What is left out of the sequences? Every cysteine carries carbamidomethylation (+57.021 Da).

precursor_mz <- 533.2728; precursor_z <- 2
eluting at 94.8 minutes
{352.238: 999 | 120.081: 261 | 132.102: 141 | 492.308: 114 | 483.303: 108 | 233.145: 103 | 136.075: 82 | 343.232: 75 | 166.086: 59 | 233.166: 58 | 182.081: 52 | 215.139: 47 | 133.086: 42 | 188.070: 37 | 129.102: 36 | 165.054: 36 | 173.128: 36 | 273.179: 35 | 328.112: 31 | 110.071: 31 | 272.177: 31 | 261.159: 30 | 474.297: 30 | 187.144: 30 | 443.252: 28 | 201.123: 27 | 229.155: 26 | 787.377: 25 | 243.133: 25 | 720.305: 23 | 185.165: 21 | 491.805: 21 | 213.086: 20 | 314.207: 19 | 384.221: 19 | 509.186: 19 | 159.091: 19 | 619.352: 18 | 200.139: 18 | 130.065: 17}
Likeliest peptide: FLGGCAGGLTL
Estimated confidence: fairly confident
Not ruled out: none in contention
Modifications: only the fixed ones; Formula: C47H76N12O14S; Monoisotopic mass: 1064.5325 Da; Explained intensity: 24%; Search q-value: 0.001; Taxon: Homo sapiens; Measured neutral mass: 1064.531 Da; Order not fixed by the main ion series: F1-L2, G3-G8
Fragment annotation:
  120.081 F immonium
  132.102 y1+
  215.139 y2-H2O+
  233.145 y2+
  233.166 a2+
  261.159 b2+
  720.305 b8+
  787.377 y9-H2O+

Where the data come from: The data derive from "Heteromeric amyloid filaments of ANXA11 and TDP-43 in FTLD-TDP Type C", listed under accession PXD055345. The sample is from Homo sapiens. Experimental condition: material: prefrontal cortex, sarkosyl-insoluble filament extract; clinical group: FTLD-TDP type C; extract: sarkosyl-insoluble, chymotrypsin digest; fraction: 1. Proteins were digested with chymotrypsin. Fragmentation by HCD; spectra measured on Q Exactive Plus.